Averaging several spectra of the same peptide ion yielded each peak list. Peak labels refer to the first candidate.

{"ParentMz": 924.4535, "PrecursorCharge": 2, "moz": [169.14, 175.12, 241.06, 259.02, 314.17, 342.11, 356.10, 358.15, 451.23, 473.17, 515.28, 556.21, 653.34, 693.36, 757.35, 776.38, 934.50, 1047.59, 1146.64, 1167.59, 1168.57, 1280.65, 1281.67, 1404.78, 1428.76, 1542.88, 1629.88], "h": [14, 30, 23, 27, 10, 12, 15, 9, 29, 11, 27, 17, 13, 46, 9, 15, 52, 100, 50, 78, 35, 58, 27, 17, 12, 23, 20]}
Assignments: 175.12 y1 | 314.17 y3-NH3 | 515.28 y5 | 653.34 a6 | 757.35 y7-H2O | 1167.59 y10 | 1168.57 y10 isotope | 1280.65 y11 | 1281.67 y11 isotope | 1428.76 b12-H2O | 1542.88 y13 | 1629.88 y14
Ranked matches:
#1 M(ox)ASDFLDNYIFLAVGR (confidence 90%)
Modified residues: oxidation on M1 | Monoisotopic mass: 1846.8924 Da | Intensity explained: 44% | Cleavages seen: 6 of 15 | Order taken from the database: M1-A2, D4-F5, D7-F11, L12-G15

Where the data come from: Species: Zea mays. Fragmentation: HCD. Fragment m/z values are accurate only to about 0.5.